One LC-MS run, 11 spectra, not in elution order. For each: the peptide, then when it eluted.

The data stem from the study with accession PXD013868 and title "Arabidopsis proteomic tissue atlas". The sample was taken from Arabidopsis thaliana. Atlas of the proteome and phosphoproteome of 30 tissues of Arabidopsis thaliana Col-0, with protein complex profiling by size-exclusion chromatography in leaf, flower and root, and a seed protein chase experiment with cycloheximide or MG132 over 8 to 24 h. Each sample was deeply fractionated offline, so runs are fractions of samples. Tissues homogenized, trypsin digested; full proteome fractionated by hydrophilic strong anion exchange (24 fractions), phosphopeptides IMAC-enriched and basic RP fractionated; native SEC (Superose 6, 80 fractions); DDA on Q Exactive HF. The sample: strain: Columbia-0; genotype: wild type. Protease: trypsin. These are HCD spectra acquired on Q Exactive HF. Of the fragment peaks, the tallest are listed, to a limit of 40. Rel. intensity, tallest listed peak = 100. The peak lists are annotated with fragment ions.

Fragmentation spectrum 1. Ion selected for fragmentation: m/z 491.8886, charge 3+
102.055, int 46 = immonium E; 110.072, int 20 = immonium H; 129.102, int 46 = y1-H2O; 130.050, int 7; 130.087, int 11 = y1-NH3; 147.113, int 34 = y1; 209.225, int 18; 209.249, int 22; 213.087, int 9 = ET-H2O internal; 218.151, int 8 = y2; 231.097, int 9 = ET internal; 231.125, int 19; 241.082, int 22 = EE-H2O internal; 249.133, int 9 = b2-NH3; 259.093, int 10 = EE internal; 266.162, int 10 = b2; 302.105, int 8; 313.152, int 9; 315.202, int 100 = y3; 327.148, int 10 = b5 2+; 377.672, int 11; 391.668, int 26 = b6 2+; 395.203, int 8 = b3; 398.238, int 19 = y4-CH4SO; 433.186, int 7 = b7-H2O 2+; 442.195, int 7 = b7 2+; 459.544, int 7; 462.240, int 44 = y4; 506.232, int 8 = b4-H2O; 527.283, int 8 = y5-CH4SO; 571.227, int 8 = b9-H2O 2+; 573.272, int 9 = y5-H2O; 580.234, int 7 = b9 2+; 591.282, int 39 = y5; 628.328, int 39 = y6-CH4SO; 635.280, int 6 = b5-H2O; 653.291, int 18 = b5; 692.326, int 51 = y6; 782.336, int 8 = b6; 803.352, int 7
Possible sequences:
1. KHEEEETEM[Oxidation]PAK [confident, 99%]
RT: 20.3 min

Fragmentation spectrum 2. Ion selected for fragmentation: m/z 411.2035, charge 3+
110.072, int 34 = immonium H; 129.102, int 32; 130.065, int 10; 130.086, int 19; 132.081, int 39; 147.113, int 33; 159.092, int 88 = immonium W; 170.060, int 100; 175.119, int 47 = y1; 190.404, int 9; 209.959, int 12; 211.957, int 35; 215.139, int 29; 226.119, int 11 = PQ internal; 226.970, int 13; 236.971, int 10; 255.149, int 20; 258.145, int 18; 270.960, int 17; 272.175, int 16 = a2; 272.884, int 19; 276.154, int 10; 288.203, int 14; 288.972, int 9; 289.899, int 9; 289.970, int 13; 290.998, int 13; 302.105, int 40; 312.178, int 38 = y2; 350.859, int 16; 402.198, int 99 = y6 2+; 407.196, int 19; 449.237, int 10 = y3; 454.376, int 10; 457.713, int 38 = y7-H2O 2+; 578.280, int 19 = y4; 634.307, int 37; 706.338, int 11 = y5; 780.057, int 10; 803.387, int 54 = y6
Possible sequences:
1. WLEPQEHHR [confident, 99%]
RT: 30.5 min

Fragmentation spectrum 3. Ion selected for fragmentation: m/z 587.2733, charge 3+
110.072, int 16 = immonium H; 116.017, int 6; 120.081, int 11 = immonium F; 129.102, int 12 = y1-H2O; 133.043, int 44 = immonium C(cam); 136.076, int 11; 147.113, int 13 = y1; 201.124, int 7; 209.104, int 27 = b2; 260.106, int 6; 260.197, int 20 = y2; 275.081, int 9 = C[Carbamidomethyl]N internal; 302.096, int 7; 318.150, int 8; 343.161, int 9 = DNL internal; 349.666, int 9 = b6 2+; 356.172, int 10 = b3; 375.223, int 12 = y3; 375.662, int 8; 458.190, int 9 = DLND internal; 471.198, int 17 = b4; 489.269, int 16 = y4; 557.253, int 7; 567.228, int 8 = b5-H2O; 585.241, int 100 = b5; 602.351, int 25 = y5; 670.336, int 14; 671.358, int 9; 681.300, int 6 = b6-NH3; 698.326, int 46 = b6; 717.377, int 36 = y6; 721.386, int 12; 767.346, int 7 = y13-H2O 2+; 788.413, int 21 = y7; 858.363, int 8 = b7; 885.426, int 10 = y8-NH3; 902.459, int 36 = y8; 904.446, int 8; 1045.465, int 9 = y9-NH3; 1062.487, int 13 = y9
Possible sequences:
1. HAFDNLC[Carbamidomethyl]NADLNDLK [confident, 99%]
RT: 69.4 min

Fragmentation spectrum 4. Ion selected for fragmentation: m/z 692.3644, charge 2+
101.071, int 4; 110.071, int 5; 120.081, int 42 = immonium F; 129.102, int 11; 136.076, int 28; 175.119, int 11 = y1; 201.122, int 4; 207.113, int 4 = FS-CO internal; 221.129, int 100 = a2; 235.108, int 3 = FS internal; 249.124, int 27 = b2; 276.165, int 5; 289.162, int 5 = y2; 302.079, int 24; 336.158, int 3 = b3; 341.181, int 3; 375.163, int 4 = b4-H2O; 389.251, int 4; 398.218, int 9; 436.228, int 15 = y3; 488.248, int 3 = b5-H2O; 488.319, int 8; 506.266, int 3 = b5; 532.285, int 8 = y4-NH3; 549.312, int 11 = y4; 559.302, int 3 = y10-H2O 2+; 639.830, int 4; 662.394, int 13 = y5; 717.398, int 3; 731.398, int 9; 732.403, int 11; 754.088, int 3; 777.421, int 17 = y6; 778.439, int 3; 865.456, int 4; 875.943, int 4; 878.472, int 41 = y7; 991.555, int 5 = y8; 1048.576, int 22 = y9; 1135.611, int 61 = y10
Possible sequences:
1. TFSGLTDLLFNR [confident, 99%]
RT: 109.8 min

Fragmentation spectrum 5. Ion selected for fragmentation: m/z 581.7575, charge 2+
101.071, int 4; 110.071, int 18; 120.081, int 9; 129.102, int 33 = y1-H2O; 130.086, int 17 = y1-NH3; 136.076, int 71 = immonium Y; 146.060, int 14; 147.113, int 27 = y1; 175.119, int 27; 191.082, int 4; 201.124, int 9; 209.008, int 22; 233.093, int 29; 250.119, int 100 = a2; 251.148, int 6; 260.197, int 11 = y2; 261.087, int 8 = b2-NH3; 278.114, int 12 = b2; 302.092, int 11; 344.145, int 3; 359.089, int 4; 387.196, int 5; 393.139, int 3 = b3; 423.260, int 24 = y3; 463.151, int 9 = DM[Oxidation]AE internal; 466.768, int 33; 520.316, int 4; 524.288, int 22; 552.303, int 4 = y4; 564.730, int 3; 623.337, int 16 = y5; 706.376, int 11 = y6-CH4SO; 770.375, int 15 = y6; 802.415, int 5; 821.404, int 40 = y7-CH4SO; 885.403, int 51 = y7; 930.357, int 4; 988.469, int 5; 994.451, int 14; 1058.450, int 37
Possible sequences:
1. NYDM[Oxidation]AEYLK [confident, 99%]
RT: 48.3 min

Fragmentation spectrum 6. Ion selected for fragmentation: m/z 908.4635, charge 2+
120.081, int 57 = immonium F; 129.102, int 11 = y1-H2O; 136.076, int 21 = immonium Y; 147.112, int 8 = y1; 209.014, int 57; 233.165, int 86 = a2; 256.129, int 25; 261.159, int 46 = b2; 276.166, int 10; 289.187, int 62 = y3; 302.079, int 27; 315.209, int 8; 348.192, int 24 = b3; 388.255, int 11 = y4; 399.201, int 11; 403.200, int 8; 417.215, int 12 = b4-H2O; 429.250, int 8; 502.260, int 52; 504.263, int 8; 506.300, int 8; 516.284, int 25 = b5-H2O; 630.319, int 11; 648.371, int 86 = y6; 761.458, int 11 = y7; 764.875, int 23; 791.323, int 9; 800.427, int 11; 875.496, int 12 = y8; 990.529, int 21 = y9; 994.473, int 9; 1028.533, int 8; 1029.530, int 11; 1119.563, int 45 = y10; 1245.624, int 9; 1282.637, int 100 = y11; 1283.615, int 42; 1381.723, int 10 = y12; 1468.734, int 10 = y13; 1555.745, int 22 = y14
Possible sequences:
1. FLSSVYEDNLPYVAAK [confident, 99%]
RT: 85.3 min

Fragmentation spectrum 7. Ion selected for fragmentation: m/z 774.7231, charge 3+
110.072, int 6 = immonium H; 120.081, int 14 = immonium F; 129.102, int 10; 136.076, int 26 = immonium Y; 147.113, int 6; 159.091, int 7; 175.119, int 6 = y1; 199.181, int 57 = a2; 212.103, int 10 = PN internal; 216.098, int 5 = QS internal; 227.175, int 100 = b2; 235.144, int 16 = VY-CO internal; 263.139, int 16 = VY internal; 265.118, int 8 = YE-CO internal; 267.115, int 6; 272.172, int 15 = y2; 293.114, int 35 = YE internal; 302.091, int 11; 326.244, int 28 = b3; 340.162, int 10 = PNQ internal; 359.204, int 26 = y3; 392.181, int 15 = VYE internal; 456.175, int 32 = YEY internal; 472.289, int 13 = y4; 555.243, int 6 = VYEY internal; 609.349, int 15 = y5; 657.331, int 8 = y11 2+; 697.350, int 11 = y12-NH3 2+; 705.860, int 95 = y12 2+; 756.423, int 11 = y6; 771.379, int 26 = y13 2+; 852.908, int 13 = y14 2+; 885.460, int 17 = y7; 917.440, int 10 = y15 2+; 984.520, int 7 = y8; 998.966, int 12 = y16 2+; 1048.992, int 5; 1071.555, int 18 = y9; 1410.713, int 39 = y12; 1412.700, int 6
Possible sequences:
1. LLVYEYMPNQSVEFHLSPR [confident, 99%]
RT: 92.7 min

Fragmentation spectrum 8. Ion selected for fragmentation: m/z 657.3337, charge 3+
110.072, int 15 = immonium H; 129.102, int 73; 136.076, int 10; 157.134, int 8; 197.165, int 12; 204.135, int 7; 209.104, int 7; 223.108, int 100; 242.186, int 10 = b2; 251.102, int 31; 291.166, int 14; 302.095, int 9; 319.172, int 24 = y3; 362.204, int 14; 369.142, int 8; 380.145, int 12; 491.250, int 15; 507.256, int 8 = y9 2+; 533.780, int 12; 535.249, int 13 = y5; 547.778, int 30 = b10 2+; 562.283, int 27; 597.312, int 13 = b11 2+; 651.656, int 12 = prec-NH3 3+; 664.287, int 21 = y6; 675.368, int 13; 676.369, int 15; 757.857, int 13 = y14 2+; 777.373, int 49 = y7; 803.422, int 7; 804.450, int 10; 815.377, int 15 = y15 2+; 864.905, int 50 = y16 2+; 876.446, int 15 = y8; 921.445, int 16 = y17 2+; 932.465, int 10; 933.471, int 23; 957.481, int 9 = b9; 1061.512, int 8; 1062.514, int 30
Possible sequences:
1. KIVDTVEGDHVLETDSGR [confident, 99%]
Probably mixed in: SYEEQLAEASGK, charge 2, m/z 656.31; its peaks: y2 204.135, b2 251.102, y3 291.166, y4 362.204, b3 380.145, y5 491.250, y6 562.283, y7 675.368, y8 803.422, y9 932.465, y10 1061.512
RT: 51.1 min

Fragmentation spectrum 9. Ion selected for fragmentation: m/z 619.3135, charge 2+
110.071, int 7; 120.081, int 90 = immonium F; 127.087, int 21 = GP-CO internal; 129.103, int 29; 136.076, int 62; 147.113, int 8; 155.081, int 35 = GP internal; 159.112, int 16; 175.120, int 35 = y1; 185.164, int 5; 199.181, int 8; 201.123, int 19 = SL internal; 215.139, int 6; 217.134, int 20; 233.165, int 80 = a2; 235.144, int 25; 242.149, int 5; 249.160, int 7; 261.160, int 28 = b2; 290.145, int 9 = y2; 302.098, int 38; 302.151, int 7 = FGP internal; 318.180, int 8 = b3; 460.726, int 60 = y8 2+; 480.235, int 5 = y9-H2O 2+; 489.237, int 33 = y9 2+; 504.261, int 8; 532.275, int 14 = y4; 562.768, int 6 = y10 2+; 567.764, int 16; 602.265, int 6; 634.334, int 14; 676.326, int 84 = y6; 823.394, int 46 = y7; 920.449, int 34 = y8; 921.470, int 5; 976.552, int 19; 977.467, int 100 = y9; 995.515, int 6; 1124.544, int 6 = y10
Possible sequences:
1. LFGPFGSLEDR [confident, 99%]
RT: 91.9 min

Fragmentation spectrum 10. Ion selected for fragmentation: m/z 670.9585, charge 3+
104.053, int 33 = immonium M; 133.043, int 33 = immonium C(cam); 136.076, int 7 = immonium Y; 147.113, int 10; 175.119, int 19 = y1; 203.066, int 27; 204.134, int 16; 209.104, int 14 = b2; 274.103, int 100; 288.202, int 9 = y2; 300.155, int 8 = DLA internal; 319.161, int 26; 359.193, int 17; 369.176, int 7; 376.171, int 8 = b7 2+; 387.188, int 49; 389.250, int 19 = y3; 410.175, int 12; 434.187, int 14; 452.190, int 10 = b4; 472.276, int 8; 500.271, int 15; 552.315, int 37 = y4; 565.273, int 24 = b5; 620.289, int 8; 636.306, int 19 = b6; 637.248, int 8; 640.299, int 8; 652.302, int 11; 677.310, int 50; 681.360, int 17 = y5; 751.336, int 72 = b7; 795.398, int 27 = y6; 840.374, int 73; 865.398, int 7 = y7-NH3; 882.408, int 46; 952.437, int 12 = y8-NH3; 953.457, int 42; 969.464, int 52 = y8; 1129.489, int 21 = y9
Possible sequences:
1. AHQDLADMC[Carbamidomethyl]SSNEYTLR [confident, 99%]
RT: 59.1 min

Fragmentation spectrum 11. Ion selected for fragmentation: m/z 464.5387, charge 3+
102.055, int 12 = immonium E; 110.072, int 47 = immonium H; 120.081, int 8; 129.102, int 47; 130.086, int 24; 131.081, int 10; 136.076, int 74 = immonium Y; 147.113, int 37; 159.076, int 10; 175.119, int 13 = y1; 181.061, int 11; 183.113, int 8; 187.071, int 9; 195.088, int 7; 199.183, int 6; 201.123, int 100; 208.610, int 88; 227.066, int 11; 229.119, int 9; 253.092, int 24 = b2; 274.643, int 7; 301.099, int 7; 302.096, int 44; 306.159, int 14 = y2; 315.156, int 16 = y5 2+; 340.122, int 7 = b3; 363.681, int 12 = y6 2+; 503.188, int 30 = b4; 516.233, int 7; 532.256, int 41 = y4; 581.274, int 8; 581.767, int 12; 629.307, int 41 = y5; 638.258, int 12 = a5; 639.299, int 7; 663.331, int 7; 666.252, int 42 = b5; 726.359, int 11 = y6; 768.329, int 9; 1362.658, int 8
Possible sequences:
1. HDSYYPPPEMR [confident, 99%]
RT: 46.1 min